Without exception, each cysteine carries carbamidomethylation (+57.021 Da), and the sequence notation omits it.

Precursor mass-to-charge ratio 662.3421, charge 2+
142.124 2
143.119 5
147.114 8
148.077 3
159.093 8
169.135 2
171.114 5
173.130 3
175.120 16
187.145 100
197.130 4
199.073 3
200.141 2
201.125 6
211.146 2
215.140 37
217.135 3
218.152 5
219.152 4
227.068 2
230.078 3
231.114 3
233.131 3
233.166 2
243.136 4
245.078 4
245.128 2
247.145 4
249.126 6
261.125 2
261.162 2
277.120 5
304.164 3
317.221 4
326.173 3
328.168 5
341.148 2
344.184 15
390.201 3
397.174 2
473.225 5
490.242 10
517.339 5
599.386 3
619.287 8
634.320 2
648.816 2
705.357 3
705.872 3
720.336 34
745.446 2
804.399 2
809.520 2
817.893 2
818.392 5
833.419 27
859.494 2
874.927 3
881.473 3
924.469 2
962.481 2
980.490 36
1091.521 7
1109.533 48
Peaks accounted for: 159.093 Imm-W, 175.120 y1, 187.145 a2, 197.130 b2-H2O, 215.140 b2, 233.166 internal FL-CO, 243.136 internal LE, 249.126 internal EF-CO, 261.162 internal FL, 277.120 internal EF, 304.164 y2, 326.173 b3-H2O, 344.184 b3, 490.242 y3, 619.287 y4, 720.336 y5, 833.419 y6, 962.481 y7-H2O, 980.490 y7, 1091.521 y8-H2O, 1109.533 y8
Possible peptides:
  TLEFLTEWER - high
Monoisotopic mass: 1322.6507 Da
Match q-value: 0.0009
Precursor neutral mass: 1322.670 Da
Likely also present: EDIGINLHHYHWHLVYPFTANDLSIVAK/5 at m/z 661.35, with 147.114 y1, 218.152 y2, 245.078 b2, 317.221 y3, 517.339 y5, 745.446 y7, 859.494 y8

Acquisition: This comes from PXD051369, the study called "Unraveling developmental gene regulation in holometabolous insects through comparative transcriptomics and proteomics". The sample material stems from Bombyx mori. Conditions of this sample: material: whole animal; time: egg, freshly laid (white); stage: egg. The proteins had been digested by trypsin. Acquisition: HCD on Orbitrap Exploris 480.